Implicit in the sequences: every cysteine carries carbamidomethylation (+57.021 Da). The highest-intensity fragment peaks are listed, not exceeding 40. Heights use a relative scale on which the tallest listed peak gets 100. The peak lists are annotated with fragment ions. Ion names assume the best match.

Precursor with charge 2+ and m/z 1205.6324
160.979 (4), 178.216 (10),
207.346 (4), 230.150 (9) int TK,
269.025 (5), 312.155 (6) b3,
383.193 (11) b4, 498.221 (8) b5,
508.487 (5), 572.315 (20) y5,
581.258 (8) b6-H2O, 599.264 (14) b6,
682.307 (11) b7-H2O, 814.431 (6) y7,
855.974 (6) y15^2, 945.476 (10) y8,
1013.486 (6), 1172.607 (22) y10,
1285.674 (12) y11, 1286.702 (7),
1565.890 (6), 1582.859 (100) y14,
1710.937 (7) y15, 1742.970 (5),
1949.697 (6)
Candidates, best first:
1) [Gln->pyro-Glu]-QSLADTTKPSLINIMIEPQATR | 99%
Modified residues: cyclisation to pyroglutamate on the N-terminus | Calculated monoisotopic mass: 2409.2574 Da | Error: -3.0 ppm | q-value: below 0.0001 | Observed mass: 2409.250 Da

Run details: The analysed material came from Homo sapiens. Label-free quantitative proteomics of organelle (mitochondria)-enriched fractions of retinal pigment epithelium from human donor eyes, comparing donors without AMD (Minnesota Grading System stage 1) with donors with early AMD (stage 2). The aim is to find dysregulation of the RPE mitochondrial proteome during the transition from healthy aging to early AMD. The sample: material: retinal pigment epithelium, organelle-enriched fraction; clinical group: no AMD (Minnesota Grading System stage 1). The protease used was trypsin. Acquired on Orbitrap Fusion Lumos.